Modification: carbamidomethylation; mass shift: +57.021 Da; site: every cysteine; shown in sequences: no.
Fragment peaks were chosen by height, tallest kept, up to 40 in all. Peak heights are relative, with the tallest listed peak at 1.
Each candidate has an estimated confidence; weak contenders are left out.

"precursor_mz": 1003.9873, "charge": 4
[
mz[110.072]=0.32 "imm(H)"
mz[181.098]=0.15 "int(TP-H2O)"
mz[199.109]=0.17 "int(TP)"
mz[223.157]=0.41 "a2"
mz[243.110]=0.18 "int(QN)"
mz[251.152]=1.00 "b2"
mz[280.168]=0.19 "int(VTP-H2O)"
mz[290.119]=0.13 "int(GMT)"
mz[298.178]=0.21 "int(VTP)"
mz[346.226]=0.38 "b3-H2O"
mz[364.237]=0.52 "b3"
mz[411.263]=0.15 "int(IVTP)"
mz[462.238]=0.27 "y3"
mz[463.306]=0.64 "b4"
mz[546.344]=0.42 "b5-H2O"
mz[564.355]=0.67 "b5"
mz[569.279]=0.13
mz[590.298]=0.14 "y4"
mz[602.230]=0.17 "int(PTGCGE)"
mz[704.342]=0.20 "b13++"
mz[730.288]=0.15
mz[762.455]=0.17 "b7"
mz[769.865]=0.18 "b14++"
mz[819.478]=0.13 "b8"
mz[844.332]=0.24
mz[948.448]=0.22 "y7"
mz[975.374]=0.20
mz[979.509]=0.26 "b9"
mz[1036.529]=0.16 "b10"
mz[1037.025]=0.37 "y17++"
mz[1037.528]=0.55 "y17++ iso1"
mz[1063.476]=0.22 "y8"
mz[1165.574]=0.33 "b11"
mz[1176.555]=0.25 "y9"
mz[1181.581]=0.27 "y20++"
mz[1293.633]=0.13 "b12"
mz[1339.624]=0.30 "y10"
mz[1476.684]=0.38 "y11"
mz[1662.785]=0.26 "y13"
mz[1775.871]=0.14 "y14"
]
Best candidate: HLIVTPTGCGEQNMIGMTPTVISVHYLDQTEQWEK, secure, 99%
Mods: only the fixed ones | Theoretical neutral mass: 4011.9169 Da | Intensity explained: 94% | Protein match: Complement C3 (C3, A0A6J2C6Z1)

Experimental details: This sample is of Zalophus californianus origin. The sample: material: plasma, undepleted. The sample was digested using trypsin. Mass spectrometer: Orbitrap Fusion Lumos.